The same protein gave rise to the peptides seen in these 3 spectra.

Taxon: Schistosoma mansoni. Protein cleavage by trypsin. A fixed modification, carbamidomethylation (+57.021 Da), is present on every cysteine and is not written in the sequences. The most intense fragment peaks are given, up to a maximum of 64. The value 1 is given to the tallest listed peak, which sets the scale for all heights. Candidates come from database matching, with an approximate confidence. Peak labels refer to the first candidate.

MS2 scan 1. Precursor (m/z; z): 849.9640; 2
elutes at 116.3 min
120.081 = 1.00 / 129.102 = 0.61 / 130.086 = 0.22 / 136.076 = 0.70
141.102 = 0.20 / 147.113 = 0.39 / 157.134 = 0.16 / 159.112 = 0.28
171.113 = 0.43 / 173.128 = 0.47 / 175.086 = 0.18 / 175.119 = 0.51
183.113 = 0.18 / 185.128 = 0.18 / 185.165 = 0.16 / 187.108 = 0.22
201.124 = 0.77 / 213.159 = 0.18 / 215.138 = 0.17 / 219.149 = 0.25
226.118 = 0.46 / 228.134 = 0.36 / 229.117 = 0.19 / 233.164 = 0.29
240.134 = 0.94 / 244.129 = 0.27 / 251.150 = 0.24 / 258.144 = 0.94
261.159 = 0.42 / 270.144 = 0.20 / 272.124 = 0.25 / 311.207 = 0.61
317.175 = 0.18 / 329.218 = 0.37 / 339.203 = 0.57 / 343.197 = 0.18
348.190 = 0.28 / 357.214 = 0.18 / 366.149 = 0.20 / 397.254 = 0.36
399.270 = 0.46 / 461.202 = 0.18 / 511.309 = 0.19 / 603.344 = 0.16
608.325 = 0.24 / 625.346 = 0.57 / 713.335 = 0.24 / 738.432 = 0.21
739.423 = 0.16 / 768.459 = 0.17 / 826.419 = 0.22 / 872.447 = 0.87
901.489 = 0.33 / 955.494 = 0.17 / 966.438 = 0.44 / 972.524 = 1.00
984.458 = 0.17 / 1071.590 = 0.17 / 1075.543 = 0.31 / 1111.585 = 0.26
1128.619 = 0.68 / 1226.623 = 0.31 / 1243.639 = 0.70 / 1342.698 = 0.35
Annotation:
147.113	y(1)+ +K
397.254	y(3)+ +HL
625.346	y(5)+ +NN
738.432	y(6)+ +I
901.489	y(7)+ +Y
972.524	y(8)+ +A
1071.590	y(9)+ +V
1128.619	y(10)+ +G
1243.639	y(11)+ +D
1342.698	y(12)+ +V
171.113	b(2)+ +LG
258.144	b(3)+ +S
357.214	b(4)+ +V
129.102	y(1)-H2O+
130.086	y(1)-NH3+
608.325	y(5)-NH3+
955.494	y(8)-NH3+
1111.585	y(10)-NH3+
1226.623	y(11)-NH3+
240.134	b(3)-H2O+
339.203	b(4)-H2O+
329.218	a(4)+
159.112	int. SV-CO
187.108	int. SV
226.118	int. GSV-H2O
228.134	int. IN
244.129	int. GSV
251.150	int. HL
272.124	int. VDG
343.197	int. GSVV
348.190	int. AYI
366.149	int. NNH
136.076	immonium Y
Proposed peptide: LGSVVDGVAYINNHLK 99%

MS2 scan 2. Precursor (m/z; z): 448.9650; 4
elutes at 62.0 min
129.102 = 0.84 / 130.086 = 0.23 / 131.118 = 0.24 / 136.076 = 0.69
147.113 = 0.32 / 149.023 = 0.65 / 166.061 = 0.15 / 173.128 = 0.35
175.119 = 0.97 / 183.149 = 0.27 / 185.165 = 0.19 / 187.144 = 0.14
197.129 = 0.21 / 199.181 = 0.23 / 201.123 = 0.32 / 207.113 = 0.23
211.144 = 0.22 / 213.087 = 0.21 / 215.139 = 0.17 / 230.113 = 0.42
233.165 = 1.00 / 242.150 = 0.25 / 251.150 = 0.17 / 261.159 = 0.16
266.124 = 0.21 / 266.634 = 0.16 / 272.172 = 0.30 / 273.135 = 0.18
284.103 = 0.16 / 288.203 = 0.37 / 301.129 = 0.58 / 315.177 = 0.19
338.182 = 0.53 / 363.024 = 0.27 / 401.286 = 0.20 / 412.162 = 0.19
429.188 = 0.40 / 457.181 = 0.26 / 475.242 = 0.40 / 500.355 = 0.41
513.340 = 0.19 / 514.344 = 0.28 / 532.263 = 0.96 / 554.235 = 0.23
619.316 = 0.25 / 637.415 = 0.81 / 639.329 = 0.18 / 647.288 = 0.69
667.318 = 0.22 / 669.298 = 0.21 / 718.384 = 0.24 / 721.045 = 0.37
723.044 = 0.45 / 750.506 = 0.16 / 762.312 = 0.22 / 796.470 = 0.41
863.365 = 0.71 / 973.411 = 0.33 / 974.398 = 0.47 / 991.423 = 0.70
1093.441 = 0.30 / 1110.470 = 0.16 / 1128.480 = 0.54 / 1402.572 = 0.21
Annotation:
175.119	y(1)+ +R
338.182	y(2)+ +Y
475.242	y(3)+ +H
532.263	y(4)+ +G
266.634	y(4)++
647.288	y(5)+ +D
762.312	y(6)+ +D
863.365	y(7)+ +T
991.423	y(8)+ +Q
1128.480	y(9)+ +H
261.159	b(2)+ +FI
973.411	y(8)-H2O+
974.398	y(8)-NH3+
1110.470	y(9)-H2O+
1402.572	y(11)-NH3+
233.165	a(2)+
429.188	int. QYH
136.076	immonium Y
Proposed peptide: FILQYHQTDDGHYR 99%

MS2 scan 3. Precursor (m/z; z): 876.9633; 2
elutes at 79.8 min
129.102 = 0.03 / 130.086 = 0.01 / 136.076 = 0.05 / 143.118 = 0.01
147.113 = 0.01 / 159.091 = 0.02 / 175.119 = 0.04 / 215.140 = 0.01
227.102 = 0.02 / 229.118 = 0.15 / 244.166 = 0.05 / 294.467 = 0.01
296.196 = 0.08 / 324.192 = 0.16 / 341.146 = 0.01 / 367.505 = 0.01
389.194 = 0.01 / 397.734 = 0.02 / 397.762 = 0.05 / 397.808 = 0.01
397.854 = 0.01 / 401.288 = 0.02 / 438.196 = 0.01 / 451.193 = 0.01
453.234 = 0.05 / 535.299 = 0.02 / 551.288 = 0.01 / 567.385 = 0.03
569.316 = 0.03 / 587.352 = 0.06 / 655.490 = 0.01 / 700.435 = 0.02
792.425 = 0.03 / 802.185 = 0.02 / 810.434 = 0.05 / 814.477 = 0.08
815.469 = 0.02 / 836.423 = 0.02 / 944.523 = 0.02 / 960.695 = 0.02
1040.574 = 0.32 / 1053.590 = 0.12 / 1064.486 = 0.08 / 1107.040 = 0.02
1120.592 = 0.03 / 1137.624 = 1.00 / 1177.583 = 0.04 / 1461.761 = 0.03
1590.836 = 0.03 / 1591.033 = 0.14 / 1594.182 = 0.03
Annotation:
175.119	y(1)+ +R
401.288	y(3)+ +IL
587.352	y(5)+ +GE
700.435	y(6)+ +I
814.477	y(7)+ +N
1040.574	y(9)+ +PE
1137.624	y(10)+ +P
569.316	y(10)++
324.192	b(3)+ +[Gln->pyro-Glu]-QLV
453.234	b(4)+ +E
1120.592	y(10)-NH3+
296.196	a(3)+
227.102	int. PE
229.118	int. VE
341.146	int. PEN
438.196	int. PPEN
136.076	immonium Y
Proposed peptide: [Gln->pyro-Glu]-QLVEYPPENIGEILR 99%

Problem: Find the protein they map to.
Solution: Transmembrane 9 superfamily member (A0A5K4F0B1).

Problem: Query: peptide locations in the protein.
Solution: QLVEYPPENIGEILR (63-77), LGSVVDGVAYINNHLK (152-167), FILQYHQTDDGHYR (168-181).

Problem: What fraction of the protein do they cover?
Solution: A total of 45 of 633 residues (7%).